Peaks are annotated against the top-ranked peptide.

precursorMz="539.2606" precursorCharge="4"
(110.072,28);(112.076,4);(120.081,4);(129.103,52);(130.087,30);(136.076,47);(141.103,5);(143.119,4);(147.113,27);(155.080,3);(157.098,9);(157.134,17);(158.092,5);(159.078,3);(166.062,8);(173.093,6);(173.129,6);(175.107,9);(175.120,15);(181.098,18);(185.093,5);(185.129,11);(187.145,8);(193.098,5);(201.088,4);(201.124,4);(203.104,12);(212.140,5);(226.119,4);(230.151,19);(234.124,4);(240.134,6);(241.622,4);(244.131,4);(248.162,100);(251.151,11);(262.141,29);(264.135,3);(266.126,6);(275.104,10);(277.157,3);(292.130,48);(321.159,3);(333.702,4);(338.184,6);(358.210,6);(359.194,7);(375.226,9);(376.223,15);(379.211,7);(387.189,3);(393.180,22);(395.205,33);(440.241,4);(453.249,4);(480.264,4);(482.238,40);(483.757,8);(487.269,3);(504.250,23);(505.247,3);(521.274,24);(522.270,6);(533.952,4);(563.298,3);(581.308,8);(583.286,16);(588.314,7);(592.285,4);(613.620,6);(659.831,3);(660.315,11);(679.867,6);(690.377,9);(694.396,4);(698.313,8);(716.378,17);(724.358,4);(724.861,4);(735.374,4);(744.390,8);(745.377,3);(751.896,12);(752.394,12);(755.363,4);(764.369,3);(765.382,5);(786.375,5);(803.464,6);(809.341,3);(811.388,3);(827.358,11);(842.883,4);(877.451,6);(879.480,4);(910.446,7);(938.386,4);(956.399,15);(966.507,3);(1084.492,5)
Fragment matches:
110.07	immonium H
136.08	immonium Y
158.09	y1-NH3
175.11	a2
175.12	y1
185.09	b2-H2O
203.10	b2
241.62	y4²⁺
321.16	y2-NH3
338.18	y2
379.21	int(IHQ)
387.19	int(KEE)
395.21	y3
453.25	b4
482.24	y4
505.25	int(TM[Oxidation]QK)
563.30	b5-H2O
581.31	b5
583.29	y5
613.62	y15³⁺
694.40	b6
698.31	y6
786.38	b13²⁺
809.34	y7-H2O
827.36	y7
842.88	y14-NH3²⁺
938.39	y8-H2O
956.40	y8
1084.49	y9
Rank 1: TTIHQLTM[Oxidation]QKEEDTSGYR 0.99
Modifications: oxidation on M8
Chemical formula: C89H144N26O34S
Precursor error: +3.4 ppm
Matched intensity: 29%
Organism: Homo sapiens

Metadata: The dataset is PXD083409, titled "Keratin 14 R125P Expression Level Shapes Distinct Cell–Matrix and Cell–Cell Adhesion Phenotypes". The biological source of the sample is Homo sapiens. Sample conditions: material: integrin adhesion complexes from keratinocytes; time: 72 h culture; extract: DTBP-crosslinked integrin adhesion complex isolation, in-gel trypsin digestion. Protein cleavage by trypsin. Instrument | Q Exactive HF.